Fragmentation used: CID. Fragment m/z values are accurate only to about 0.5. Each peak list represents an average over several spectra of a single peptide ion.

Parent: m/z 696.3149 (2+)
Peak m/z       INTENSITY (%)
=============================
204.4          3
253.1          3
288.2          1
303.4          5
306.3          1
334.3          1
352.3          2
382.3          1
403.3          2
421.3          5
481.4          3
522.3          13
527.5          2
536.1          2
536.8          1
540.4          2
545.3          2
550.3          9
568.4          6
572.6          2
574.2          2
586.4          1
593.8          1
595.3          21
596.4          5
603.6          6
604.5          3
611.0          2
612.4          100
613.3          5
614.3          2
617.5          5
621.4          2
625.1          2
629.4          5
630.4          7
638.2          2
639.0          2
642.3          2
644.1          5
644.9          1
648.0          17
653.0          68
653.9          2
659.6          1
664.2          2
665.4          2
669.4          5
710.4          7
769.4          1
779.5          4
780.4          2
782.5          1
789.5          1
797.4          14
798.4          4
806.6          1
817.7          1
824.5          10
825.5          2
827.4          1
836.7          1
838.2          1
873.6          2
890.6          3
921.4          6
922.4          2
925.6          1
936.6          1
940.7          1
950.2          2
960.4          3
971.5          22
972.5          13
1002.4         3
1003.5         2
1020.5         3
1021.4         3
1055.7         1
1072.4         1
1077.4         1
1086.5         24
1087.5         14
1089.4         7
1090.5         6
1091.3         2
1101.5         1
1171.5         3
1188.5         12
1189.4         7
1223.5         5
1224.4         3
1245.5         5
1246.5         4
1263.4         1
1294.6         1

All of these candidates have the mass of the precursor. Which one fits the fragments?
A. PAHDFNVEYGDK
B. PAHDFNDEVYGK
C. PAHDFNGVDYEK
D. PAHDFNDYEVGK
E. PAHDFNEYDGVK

D
Matched fragment ions of the b and y series: 14 for A, 16 for B, 14 for C, 20 for D and 16 for E.

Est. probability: 0.99
Peak identities: 421.3 b4, 550.3 b5-H2O, 568.4 b5, 595.3 y5, 596.4 y5 13C, 612.4 y10++, 648.0 y11++, 710.4 y6, 797.4 b7, 798.4 b7 13C, 824.5 y7, 825.5 y7 13C, 960.4 b8, 971.5 y8, 972.5 y8 13C, 1086.5 y9, 1087.5 y9 13C, 1089.4 b9, 1090.5 b9 13C, 1171.5 b10-NH3, 1188.5 b10, 1189.4 b10 13C, 1223.5 y10, 1224.4 y10 13C, 1245.5 b11, 1246.5 b11 13C